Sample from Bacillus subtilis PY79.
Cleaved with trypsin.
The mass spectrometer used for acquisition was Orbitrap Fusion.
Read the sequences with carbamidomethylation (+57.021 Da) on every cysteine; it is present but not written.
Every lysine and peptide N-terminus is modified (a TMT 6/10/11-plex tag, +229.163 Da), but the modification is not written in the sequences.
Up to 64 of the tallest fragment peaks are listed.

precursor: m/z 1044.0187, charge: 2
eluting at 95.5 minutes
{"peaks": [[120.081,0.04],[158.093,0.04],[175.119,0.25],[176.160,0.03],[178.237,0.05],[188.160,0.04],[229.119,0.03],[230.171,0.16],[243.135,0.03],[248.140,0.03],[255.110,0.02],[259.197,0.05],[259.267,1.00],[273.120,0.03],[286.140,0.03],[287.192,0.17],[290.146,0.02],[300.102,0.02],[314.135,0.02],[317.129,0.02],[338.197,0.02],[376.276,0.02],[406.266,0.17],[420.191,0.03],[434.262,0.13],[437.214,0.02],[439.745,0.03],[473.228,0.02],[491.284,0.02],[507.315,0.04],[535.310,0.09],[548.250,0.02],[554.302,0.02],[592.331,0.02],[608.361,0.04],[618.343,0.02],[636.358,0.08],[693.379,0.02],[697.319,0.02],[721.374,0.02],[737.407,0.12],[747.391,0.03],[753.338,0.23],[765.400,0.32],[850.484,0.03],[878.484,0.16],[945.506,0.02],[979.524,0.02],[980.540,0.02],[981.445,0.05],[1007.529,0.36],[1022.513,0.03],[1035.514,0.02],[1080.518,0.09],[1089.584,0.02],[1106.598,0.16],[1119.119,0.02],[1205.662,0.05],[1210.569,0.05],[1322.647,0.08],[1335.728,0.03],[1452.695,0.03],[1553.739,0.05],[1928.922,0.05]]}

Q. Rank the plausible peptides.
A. GFTTELEVVEGMQFDR - very strong

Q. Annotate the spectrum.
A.
ion	m/z
b7	1007.529
b5	765.400
y1	175.119
y6	753.338
b1	287.192
a2	406.266
whole tag	230.171
b8	1106.598
b6	878.484
b2	434.262
a5	737.407
b3	535.310
y9	1080.518
b4	636.358
y11	1322.647
a1	259.197
b9	1205.662
y8	981.445
a3	507.315
a4	608.361
y1-NH3	158.093
imm. F	120.081
y2-NH3	273.120
b5-H2O	747.391
a6	850.484
y3-NH3	420.191
EL internal	243.135
VEG internal	286.140
EV internal	229.119
parent-NH3++	1035.514
GMQ internal	317.129
b4-H2O	618.343
y2	290.146
y3	437.214
TELE internal	473.228
y4-NH3	548.250

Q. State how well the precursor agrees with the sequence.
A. The mass error is -0.7 ppm, as the calculated m/z is 1044.0195.

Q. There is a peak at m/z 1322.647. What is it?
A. The ion at m/z 1322.647 is y11, corresponding to the last 11 residues (LEVVEGMQFDR), charge 1+.

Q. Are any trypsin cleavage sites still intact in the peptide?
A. None were missed.

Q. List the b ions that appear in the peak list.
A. b1, b2, b3, b4, b5, b6, b7, b8 and b9.